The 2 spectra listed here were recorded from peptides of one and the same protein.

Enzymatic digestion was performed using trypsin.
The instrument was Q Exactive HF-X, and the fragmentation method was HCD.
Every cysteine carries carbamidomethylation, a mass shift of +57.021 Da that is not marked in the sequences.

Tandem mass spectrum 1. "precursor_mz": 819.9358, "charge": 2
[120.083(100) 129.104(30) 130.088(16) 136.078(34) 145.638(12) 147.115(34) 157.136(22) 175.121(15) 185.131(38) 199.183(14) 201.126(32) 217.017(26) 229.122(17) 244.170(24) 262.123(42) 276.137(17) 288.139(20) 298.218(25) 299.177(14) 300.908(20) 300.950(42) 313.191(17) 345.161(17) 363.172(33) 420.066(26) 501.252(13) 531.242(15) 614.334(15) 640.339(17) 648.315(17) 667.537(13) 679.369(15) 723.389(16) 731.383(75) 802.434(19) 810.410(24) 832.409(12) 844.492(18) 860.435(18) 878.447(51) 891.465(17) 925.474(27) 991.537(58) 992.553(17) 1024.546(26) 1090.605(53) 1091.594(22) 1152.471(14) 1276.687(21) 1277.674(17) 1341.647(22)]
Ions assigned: immonium F (120.083) | y1-H2O (129.104) | y1-NH3 (130.088) | y1 (147.115) | b2 (262.123) | internal-TW (288.139) | b3-H2O (345.161) | b3 (363.172) | internal-NTWV (501.252) | b4-H2O (531.242) | b5 (648.315) | y6 (731.383) | y7-H2O (860.435) | y7 (878.447) | y8 (991.537) | y9 (1090.605) | y10 (1276.687)
First choice: FNTWVIFPWTAEK, probability 99%

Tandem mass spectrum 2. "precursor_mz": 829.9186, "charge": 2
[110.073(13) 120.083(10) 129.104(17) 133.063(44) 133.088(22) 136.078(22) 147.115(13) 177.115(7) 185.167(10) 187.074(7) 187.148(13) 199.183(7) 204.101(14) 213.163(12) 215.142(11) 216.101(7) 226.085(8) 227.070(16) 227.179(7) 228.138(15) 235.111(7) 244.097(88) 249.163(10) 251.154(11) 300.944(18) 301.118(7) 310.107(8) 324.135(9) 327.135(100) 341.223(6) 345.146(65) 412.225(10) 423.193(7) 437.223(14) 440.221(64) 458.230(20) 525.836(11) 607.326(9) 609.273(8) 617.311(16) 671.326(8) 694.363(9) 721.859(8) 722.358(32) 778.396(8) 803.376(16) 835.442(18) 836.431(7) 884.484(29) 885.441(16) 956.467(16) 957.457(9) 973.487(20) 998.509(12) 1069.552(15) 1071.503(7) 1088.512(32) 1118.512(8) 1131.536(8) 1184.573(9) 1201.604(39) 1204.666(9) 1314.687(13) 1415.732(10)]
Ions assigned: immonium H (110.073) | y1 (133.063) | immonium Y (136.078) | y2-NH3 (187.074) | internal-TI-CO (187.148) | internal-II-CO (199.183) | y2 (204.101) | internal-TI (215.142) | a2 (216.101) | b2-H2O (226.085) | b2-NH3 (227.070) | internal-II (227.179) | internal-GLG (228.138) | internal-YA (235.111) | b2 (244.097) | internal-HI (251.154) | internal-GEH (324.135) | b3-H2O (327.135) | b3 (345.146) | internal-LGEH (437.223) | b4-H2O (440.221) | b4 (458.230) | y5 (617.311) | y7 (803.376) | y9-NH3 (956.467) | y9 (973.487) | y10-NH3 (1071.503) | y10 (1088.512) | y11-NH3 (1184.573) | y11 (1201.604) | y12 (1314.687) | y13 (1415.732)
First choice: DQTIIDGLGEHIYAN, probability 99%

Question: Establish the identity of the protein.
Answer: Glutamine synthetase (glnA, A0A1D2LWE1, Brochothrix thermosphacta).

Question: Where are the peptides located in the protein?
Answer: FNTWVIFPWTAEK (73-85), DQTIIDGLGEHIYAN (401-415).

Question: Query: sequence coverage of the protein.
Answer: The peptides cover 28 of the 443 residues, i.e. 6%.